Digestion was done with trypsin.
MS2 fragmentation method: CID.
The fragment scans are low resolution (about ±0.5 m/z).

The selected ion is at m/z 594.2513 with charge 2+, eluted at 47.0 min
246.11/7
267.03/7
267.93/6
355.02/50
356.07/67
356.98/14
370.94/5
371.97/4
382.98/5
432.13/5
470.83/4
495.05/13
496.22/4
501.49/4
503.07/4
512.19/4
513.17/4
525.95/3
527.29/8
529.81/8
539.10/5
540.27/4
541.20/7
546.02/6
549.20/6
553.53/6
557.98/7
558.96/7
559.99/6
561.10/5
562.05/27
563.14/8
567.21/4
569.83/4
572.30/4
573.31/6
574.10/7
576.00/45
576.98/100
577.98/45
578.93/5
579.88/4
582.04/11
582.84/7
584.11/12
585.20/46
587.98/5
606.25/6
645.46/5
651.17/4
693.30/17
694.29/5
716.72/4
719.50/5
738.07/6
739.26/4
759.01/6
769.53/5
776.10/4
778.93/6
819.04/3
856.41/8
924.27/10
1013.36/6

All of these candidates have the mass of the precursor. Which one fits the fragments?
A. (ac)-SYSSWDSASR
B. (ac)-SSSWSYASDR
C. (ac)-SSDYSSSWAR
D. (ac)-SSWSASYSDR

Choice C ((ac)-SSDYSSSWAR).

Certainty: almost certain
Annotation: 246.11 y2 | 432.13 y3 | 606.25 y5 | 693.30 y6 | 856.41 y7 | 529.81 y9 2+ | 495.05 b4 | 582.04 b5 | 1013.36 b9 | 651.17 b6-H2O | 924.27 b8-H2O | 585.20 precursor-H2O 2+ | 496.22 b4 iso1 | 694.29 y6 iso1